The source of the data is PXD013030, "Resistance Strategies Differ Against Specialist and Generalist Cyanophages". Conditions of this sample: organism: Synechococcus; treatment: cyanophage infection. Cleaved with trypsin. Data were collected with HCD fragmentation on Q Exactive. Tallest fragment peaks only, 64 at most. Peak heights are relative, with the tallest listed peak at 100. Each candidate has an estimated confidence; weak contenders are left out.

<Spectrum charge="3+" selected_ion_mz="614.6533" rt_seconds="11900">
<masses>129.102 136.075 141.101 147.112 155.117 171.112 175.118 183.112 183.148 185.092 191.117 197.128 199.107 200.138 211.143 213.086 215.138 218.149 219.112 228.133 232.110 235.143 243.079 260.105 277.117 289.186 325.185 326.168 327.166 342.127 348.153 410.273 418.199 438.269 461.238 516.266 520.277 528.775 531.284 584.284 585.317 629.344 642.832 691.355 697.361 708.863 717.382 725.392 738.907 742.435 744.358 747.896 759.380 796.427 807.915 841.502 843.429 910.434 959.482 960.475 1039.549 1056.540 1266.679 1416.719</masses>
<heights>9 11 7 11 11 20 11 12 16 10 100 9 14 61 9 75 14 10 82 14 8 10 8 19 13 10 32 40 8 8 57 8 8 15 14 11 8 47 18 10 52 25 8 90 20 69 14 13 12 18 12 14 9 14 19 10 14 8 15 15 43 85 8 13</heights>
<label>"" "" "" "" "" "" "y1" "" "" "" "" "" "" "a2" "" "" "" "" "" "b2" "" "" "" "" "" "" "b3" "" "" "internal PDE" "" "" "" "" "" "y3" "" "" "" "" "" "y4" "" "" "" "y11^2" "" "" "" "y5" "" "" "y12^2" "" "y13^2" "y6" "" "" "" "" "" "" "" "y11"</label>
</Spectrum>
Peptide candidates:
1) NIPTPDESFVIIH(cam)FR - 75%